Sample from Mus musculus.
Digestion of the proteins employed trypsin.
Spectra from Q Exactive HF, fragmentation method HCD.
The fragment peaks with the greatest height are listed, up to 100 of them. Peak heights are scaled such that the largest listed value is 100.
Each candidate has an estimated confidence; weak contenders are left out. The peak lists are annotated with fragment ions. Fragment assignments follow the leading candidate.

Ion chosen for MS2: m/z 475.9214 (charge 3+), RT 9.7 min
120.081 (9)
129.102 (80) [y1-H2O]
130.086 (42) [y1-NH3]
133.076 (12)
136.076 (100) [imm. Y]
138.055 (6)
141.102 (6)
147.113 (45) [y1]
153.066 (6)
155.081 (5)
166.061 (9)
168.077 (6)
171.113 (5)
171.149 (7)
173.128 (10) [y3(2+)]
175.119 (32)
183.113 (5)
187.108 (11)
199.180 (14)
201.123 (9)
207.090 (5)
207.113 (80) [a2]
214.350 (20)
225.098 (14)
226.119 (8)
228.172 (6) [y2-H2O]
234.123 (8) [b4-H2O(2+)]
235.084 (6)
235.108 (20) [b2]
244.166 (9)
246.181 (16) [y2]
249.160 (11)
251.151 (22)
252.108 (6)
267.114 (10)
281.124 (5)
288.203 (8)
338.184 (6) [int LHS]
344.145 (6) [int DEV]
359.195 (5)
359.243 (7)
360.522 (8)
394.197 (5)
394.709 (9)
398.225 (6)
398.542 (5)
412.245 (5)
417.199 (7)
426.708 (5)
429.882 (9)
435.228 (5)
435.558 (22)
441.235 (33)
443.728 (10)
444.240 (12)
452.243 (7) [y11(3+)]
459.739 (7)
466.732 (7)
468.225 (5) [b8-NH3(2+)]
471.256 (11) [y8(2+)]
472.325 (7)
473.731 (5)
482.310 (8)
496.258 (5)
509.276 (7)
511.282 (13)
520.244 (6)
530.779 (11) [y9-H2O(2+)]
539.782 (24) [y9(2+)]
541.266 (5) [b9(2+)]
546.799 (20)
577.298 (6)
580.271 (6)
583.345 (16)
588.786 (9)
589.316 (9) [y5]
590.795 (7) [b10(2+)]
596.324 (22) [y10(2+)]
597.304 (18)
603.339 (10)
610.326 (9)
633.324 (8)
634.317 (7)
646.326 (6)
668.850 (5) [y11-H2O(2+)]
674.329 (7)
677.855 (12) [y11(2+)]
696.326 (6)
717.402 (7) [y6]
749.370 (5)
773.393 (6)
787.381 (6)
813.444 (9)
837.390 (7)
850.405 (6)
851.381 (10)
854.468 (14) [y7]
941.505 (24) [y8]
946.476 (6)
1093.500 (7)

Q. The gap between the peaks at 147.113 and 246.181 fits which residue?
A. The residue mass of valine (V) is 99.068, which matches the gap of 99.068.

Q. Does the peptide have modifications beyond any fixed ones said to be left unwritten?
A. No modification to report.

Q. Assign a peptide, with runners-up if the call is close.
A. AYLHSHKDEVVK
Probability: 99%